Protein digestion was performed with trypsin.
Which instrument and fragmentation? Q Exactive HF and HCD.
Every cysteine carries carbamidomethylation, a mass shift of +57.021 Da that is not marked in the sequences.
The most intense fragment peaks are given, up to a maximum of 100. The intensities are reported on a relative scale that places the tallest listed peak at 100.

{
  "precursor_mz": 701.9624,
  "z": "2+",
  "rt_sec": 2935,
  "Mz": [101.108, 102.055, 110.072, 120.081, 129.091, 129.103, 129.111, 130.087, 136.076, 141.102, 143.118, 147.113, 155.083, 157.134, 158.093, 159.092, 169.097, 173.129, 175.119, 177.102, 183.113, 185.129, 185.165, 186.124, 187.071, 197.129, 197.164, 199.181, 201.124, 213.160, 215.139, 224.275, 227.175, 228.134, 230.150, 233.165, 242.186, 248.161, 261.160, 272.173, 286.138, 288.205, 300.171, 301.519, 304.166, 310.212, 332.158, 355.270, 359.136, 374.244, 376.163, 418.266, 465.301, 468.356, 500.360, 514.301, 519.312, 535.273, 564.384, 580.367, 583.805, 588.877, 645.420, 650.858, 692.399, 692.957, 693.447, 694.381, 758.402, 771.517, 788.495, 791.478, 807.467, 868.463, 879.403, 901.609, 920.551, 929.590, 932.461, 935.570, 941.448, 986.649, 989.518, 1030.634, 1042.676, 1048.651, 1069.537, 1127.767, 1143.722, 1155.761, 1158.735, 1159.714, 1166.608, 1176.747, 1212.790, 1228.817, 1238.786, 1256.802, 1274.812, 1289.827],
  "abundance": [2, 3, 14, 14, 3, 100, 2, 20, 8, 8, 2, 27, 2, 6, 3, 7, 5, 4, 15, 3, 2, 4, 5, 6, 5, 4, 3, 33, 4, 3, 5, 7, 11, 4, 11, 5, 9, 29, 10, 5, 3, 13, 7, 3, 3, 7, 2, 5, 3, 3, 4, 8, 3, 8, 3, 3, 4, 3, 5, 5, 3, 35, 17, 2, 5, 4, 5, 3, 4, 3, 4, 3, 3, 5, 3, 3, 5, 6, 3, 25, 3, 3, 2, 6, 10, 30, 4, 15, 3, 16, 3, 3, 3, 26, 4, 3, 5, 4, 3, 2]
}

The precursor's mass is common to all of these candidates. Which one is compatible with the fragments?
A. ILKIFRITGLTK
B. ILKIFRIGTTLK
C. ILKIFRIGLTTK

A, that is, ILKIFRITGLTK.

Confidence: very high, 99%
Identified fragments:
y1 +K: 147.11
y2 +T: 248.16
y4 +GL: 418.27
y5 +T: 519.31
y7 +RI: 788.50
y8 +F: 935.57
y9 +I: 1048.65
y10 +K: 1176.75
y10^2: 588.88
y11 +L: 1289.83
y11^2: 645.42
b2 +IL: 227.18
b3 +K: 355.27
b4 +I: 468.36
b6 +FR: 771.52
b9 +ITG: 1042.68
b10 +L: 1155.76
b11 +T: 1256.80
y1-18: 129.10
y1-17: 130.09
y2-18: 230.15
y9-18: 1030.63
y10-18: 1158.74
y10-17: 1159.71
y10-17^2: 580.37
b11-18: 1238.79
a2: 199.18
a10: 1127.77
a11: 1228.82
precursor-18^2: 692.96
precursor-17^2: 693.45
IT-18 internal: 197.13
IT internal: 215.14
IF-28 internal: 233.17
LK internal: 242.19
IF internal: 261.16
imm. K: 101.11
imm. F: 120.08